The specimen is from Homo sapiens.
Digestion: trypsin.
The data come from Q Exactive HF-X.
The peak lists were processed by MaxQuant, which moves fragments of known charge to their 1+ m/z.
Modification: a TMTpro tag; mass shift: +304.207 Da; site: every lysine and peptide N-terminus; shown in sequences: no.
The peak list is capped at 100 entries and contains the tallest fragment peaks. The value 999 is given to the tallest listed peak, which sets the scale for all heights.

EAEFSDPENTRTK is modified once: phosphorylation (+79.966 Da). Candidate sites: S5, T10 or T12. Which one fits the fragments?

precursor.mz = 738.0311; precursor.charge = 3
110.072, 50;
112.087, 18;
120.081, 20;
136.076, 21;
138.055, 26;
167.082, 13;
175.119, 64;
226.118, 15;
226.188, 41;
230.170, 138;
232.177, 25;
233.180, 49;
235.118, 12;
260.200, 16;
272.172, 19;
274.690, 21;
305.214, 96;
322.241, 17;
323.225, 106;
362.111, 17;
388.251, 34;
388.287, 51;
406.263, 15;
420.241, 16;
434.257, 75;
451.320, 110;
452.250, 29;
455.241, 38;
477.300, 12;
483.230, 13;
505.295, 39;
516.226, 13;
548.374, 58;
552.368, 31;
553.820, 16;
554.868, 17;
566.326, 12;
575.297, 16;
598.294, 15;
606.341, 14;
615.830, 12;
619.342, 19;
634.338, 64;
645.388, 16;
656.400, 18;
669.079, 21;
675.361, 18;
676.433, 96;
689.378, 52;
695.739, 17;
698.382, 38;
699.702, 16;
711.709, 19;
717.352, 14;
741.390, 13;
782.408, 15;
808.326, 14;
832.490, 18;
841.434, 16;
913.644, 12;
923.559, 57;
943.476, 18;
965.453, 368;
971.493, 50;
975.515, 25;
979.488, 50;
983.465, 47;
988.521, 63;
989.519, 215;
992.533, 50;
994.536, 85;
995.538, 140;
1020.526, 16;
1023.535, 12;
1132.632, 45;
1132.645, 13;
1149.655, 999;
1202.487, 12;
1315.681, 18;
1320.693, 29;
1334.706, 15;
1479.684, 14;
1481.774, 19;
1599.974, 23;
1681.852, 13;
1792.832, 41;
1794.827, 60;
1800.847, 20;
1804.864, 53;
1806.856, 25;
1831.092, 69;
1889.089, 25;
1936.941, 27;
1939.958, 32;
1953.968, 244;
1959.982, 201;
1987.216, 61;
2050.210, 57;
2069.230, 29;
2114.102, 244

It sits on S5: EAEFS[+79.9663]DPENTRTK. The modification must be on S5, not on T10, to fit y5 at 923.559 and y7 at 1149.655. The ions y2 at 552.368, y5 at 923.559 and y7 at 1149.655 fit S5 and not T12.

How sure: 99%
Peak labels: y1 at 451.320, y2 at 552.368, y5 at 923.559, y7 at 1149.655, b1 at 434.257, b2 at 505.295, b3 at 634.338, y7-NH3 at 1132.632, y7-H2O^2+ at 566.326, b6-H3PO4 at 965.453, a1 at 406.263, a2 at 477.300, a3 at 606.341, int PENTR at 598.294, R-NH3 immonium at 112.087, F immonium at 120.081, whole tag at 305.214